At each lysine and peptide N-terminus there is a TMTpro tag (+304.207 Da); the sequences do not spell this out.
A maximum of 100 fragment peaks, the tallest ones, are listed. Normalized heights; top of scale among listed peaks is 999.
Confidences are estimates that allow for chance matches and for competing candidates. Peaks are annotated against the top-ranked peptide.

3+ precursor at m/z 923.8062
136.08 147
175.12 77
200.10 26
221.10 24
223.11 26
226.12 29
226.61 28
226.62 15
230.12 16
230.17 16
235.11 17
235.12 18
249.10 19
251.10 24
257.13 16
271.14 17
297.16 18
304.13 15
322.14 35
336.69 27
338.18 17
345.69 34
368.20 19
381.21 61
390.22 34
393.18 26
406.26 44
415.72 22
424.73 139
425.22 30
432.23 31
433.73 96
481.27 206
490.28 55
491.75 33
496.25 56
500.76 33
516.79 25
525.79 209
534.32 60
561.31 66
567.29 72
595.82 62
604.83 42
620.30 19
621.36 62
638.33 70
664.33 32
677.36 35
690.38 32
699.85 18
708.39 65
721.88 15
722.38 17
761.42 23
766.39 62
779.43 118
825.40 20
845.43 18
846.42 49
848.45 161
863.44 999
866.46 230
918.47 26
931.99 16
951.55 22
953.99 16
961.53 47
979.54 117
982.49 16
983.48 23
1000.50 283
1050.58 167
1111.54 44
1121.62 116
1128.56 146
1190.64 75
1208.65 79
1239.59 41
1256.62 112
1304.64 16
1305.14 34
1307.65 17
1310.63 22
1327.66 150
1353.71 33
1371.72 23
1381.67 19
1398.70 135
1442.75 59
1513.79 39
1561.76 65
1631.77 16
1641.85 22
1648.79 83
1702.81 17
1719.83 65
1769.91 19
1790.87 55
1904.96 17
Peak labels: 175.12 is y1 | 338.18 is y2 | 425.22 is y3 | 496.25 is y4 | 567.29 is y5 | 638.33 is y6 | 766.39 is y7 | 863.44 is y8 | 432.23 is y8 2+ | 1000.50 is y9 | 500.76 is y9 2+ | 1128.56 is y10 | 1256.62 is y11 | 1327.66 is y12 | 664.33 is y12 2+ | 1398.70 is y13 | 699.85 is y13 2+ | 1561.76 is y14 | 1648.79 is y15 | 1719.83 is y16 | 1790.87 is y17 | 406.26 is b1 | 534.32 is b2 | 621.36 is b3 | 708.39 is b4 | 779.43 is b5 | 866.46 is b6 | 979.54 is b7 | 1050.58 is b8 | 1121.62 is b9 | 1208.65 is b10 | 1371.72 is b11 | 1442.75 is b12 | 1513.79 is b13 | 1641.85 is b14 | 1769.91 is b15 | 953.99 is b16 2+ | 845.43 is y8-H2O | 846.42 is y8-NH3 | 982.49 is y9-H2O | 983.48 is y9-NH3 | 491.75 is y9-H2O 2+ | 1111.54 is y10-NH3 | 1239.59 is y11-NH3 | 620.30 is y11-NH3 2+ | 1310.63 is y12-NH3 | 1381.67 is y13-NH3 | 1631.77 is y15-NH3 | 1702.81 is y16-NH3 | 690.38 is b4-H2O | 761.42 is b5-H2O | 848.45 is b6-H2O | 961.53 is b7-H2O | 1190.64 is b10-H2O | 1353.71 is b11-H2O | 951.55 is a7 | 200.10 is internal AQ | 223.11 is internal SY-CO | 226.12 is internal PQ | 230.12 is internal AAS | 235.11 is internal YA | 235.12 is internal HP | 251.10 is internal SY | 257.13 is internal QQ | 271.14 is internal AAQ | 297.16 is internal PQA | 304.13 is internal ASY-H2O | 322.14 is internal ASY | 368.20 is internal PQAA | 393.18 is internal AASY | 136.08 is imm(Y)
Top hit: TQSSASLAASYAAQQHPQAAASYR, 99%
Calculated monoisotopic mass: 2768.3803 Da | Precursor mass error: +6.0 ppm | Bond coverage: 23 of 23 | Source protein: RNA-binding protein 14 (Rbm14, Q8C2Q3) | Position in protein: 518-541 | Order taken from the database: none

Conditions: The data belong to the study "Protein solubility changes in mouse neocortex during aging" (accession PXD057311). The biological source of the sample is Mus musculus. Sample details: run type: fraction series; material: neocortex; fraction: basic pH fraction 64. The digest was prepared with trypsin. Fragmentation by HCD; spectra measured on Orbitrap Exploris 480.